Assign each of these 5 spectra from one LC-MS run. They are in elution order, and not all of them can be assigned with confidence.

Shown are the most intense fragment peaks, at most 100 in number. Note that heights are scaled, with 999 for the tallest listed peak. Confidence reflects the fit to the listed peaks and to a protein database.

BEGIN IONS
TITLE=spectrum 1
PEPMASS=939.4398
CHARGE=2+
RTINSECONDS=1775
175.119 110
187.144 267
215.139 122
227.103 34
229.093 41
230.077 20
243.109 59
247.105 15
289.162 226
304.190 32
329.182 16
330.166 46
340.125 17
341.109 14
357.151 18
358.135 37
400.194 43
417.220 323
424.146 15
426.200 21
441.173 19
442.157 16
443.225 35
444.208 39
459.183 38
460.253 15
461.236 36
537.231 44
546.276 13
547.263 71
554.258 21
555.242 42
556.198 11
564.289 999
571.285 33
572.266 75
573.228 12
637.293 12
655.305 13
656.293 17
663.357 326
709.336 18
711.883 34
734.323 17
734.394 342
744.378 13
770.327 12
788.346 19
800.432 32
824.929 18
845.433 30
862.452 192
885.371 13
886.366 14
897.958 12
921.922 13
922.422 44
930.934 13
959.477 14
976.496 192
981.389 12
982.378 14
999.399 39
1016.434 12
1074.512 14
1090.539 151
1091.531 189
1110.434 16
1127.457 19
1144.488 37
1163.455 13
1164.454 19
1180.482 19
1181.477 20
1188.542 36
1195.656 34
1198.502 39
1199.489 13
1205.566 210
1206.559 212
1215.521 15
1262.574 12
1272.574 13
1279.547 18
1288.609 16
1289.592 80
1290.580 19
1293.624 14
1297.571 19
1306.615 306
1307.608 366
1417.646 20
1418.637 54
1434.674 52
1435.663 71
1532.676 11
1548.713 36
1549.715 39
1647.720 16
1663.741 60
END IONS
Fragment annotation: y1 (175.119); y2 (289.162); y3 (417.220); y4 (564.289); y5 (663.357); y6 (734.394); y7 (862.452); y8 (976.496); y9 (1090.539); y10 (1205.566); y11 (1306.615); y12 (1434.674); y13 (1548.713); y14 (1663.741); b2 (215.139); b3 (330.166); b4 (444.208); b5 (572.266); b7 (788.346); b9 (1016.434); b10 (1144.488); b11 (1215.521); y3-17 (400.194); y4-18 (546.276); y4-17 (547.263); y7-17 (845.433); y8-17 (959.477); y10-17 (1188.542); y11-18 (1288.609); y11-17 (1289.592); y12-17 (1417.646); b4-18 (426.200); b5-18 (554.258); b5-17 (555.242); b6-18 (655.305); b6-17 (656.293); b7-18 (770.327); b9-17 (999.399); b10-17 (1127.457); b11-17 (1198.502); b12-17 (1297.571); a2 (187.144); precursor-17(2+) (930.934); internal NN (229.093); internal N[+0.9840]N (230.077); internal NQ (243.109); internal NNQ (357.151); internal N[+0.9840]NQ (358.135); internal N[+0.9840]NQT (459.183); y11 iso1 (1307.608); y13 iso1 (1549.715)
Match: TLN[+0.9840]NQTDNNQAVFQNR
Match confidence: 75%
Alternative assignments: TLNN[+0.9840]QTDNNQAVFQNR (15%); TLNNQ[+0.9840]TDNNQAVFQNR (10%)
The doubt is over which residue is modified.

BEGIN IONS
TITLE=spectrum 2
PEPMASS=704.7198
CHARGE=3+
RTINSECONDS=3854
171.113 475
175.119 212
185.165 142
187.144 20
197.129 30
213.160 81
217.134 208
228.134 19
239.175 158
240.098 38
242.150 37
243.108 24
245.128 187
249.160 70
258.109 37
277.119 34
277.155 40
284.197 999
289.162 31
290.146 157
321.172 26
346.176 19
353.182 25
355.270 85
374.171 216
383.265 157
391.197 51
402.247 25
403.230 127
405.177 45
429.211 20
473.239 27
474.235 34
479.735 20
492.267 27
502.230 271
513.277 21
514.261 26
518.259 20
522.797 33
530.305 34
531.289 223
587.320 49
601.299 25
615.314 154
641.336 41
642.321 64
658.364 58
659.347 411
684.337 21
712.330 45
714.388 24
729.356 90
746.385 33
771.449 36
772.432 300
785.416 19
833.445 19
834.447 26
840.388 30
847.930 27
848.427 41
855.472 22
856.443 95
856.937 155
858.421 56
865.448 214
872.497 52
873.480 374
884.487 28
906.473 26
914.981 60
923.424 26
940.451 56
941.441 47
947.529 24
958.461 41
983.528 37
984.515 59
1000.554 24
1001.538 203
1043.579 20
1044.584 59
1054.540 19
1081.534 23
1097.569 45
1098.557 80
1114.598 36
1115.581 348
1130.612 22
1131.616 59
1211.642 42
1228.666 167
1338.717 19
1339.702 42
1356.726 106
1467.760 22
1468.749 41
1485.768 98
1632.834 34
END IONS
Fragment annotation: y1 (175.119); y2 (290.146); y3 (403.230); y4 (531.289); y5 (659.347); y6 (772.432); y7 (873.480); y8 (1001.538); y9 (1115.581); y10 (1228.666); y11 (1356.726); y12 (1485.768); y13 (1632.834); y14(2+) (865.448); y15(2+) (914.981); b2 (171.113); b3 (284.197); b4 (383.265); b8 (884.487); y4-18 (513.277); y4-17 (514.261); y5-17 (642.321); y7-18 (855.472); y8-18 (983.528); y8-17 (984.515); y8-18(2+) (492.267); y9-18 (1097.569); y9-17 (1098.557); y10-17 (1211.642); y11-18 (1338.717); y11-17 (1339.702); y12-18 (1467.760); y12-17 (1468.749); y14-17(2+) (856.937); y15-17(2+) (906.473); a4 (355.270); internal VI-28 (185.165); internal VP (197.129); internal VI (213.160); internal PF-28 (217.134); internal LN (228.134); internal EQ-18 (240.098); internal QL (242.150); internal NQ (243.108); internal PF (245.128); internal EQ (258.109); internal FE (277.119); internal PFE (374.171); internal FEQ (405.177); internal VPFE (473.239); internal PFEQ (502.230); internal FEQL (518.259); internal PFEQL (615.314); internal PFEQLN (729.356)
Match: AVIVPFEQLNQTLQQIN[+0.9840]R
Match confidence: 95%
Alternative assignments: nothing close
Modified residues: deamidation on N17
Calculated monoisotopic mass: 2111.1375 Da
Explained intensity: 80%

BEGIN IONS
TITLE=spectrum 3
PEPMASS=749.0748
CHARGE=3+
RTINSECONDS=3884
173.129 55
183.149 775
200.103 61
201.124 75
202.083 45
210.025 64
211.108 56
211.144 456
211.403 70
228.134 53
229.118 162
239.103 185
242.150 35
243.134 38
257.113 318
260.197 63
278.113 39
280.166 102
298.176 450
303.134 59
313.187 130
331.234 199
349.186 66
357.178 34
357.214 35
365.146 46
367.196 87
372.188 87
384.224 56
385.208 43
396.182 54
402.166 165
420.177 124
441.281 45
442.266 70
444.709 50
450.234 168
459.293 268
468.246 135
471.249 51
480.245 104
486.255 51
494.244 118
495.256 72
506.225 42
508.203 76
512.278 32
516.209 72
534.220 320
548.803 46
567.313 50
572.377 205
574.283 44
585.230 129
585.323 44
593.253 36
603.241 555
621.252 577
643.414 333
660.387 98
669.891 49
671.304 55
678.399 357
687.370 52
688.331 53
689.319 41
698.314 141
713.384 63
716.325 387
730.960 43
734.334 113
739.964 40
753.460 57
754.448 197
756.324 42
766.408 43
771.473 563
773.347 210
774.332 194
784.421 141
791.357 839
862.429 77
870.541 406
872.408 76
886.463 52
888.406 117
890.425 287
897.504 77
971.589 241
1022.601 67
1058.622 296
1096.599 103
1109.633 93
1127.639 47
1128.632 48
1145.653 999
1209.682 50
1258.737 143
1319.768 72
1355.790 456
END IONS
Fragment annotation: y2 (260.197); y3 (331.234); y4 (459.293); y5 (572.377); y6 (643.414); y7 (771.473); y8 (870.541); y9 (971.589); y10 (1058.622); y11 (1145.653); y12 (1258.737); y13 (1355.790); y13(2+) (678.399); b2 (257.113); b3 (420.177); b4 (534.220); b5 (621.252); b6 (734.334); b7 (791.357); b8 (890.425); y4-18 (441.281); y4-17 (442.266); y7-17 (754.448); y11-18 (1127.639); y11-17 (1128.632); y13-17(2+) (669.891); b2-18 (239.103); b3-18 (402.166); b4-18 (516.209); b5-18 (603.241); b6-18 (716.325); b7-18 (773.347); b7-17 (774.332); b8-18 (872.408); a2 (229.118); a4 (506.225); a5 (593.253); a8 (862.429); internal SL-28 (173.129); internal PI-28 (183.149); internal QA (200.103); internal SL (201.124); internal NS (202.083); internal PI (211.144); internal VQ (228.134); internal IQ (242.150); internal YN (278.113); internal PIS-18 (280.166); internal PIS (298.176); internal QAI (313.187); internal SLGV (357.214); internal YNS (365.146); internal NSLG (372.188); internal AIQA (384.224); internal PISS (385.208); internal PISST (486.255); internal PISSTV (585.323)
Match: [+26.0157]-ETYNSLGVPISSTVQAIQAIK
Match confidence: 90%
Alternative assignments: nothing close
Modified residues: an acetaldehyde adduct on the N-terminus
Calculated monoisotopic mass: 2244.2002 Da
Explained intensity: 80%

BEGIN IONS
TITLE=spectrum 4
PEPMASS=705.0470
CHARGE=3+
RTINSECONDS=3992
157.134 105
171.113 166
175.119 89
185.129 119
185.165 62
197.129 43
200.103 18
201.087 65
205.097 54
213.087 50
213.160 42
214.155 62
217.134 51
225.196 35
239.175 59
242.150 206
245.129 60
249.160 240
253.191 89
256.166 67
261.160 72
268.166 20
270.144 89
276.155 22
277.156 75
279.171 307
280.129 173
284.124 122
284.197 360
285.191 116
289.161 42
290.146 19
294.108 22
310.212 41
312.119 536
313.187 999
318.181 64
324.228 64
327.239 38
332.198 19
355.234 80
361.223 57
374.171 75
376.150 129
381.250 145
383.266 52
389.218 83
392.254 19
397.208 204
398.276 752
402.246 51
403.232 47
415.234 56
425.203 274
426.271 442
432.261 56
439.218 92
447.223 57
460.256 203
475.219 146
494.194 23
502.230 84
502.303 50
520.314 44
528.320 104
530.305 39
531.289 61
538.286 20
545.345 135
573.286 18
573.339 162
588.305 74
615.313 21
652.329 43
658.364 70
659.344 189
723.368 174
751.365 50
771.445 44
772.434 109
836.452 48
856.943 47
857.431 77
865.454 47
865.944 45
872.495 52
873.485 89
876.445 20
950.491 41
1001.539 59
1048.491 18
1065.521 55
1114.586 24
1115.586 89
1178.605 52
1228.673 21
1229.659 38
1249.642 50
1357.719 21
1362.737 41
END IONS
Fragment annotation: y1 (175.119); y2 (290.146); y3 (403.232); y4 (531.289); y5 (659.344); y6 (772.434); y7 (873.485); y8 (1001.539); y9 (1115.586); y10 (1228.673); y11 (1357.719); y14(2+) (865.944); b2 (171.113); b3 (284.197); b4 (383.266); y14-18(2+) (856.943); y14-17(2+) (857.431)
Match: AVIVPFEQ[+0.9840]LNQTLQQIN[+0.9840]R
Match confidence: 30%
Alternative assignments: AVIVPFEQ[+0.9840]LNQTLQQ[+0.9840]INR (15%); AVIVPFEQLN[+0.9840]QTLQQIN[+0.9840]R (10%); AVIVPFEQ[+0.9840]LNQTLQ[+0.9840]QINR (10%)
The doubt is over which residue is modified.

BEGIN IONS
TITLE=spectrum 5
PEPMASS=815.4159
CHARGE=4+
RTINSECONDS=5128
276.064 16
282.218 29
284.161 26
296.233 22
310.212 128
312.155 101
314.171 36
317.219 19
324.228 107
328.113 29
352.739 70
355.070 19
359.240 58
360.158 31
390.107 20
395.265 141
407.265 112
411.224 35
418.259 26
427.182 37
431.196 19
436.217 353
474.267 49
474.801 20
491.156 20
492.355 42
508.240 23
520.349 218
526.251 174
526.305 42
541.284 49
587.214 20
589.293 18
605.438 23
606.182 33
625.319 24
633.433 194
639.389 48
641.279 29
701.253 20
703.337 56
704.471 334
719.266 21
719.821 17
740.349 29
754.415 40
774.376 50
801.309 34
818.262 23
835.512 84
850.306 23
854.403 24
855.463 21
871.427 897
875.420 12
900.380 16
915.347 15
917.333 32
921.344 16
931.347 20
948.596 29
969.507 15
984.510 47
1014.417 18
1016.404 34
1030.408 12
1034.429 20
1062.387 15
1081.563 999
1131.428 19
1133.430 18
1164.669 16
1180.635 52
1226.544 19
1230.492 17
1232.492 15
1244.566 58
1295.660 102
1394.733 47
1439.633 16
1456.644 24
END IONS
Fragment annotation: y3 (359.240); y4 (474.267); y5 (589.293); y6 (703.337); y7 (774.376); y8 (871.427); y8(2+) (436.217); y9 (984.510); y10 (1081.563); y10(2+) (541.284); y11 (1180.635); y12 (1295.660); y13 (1394.733); b3 (310.212); b4 (407.265); b5 (520.349); b6 (633.433); b7 (704.471); b8 (835.512); b9 (948.596); b11 (1164.669); y8-17 (854.403); a3 (282.218); a5 (492.355); a6 (605.438); internal C[+57.0215]D (276.064); internal PDV (312.155); internal DVV (314.171); internal IPI (324.228); internal DPD (328.113); internal MLD (360.158); internal NC[+57.0215]D (390.107); internal PIIA (395.265); internal PDVV (411.224); internal DPDV (427.182); internal AMLD (431.196); internal DTNC[+57.0215] (491.156); internal PDVVD (526.251); internal PIIAM (526.305); internal PDVVDV (625.319); internal PIIAML (639.389)
Match: [+26.0157]-LGIPIIAMLDTNC[+57.0215]DPDVVDVPIPANDDAIR
Match confidence: 90%
Alternative assignments: nothing close
Modified residues: an acetaldehyde adduct on the N-terminus and carbamidomethylation on C13
Calculated monoisotopic mass: 3257.6312 Da
Explained intensity: 84%

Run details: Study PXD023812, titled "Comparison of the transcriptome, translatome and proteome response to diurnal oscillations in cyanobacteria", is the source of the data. The analysed material came from Synechocystis sp. PCC 6803 substr. GT-I. Enzyme: trypsin. How were the spectra acquired? On Q Exactive HF, using HCD.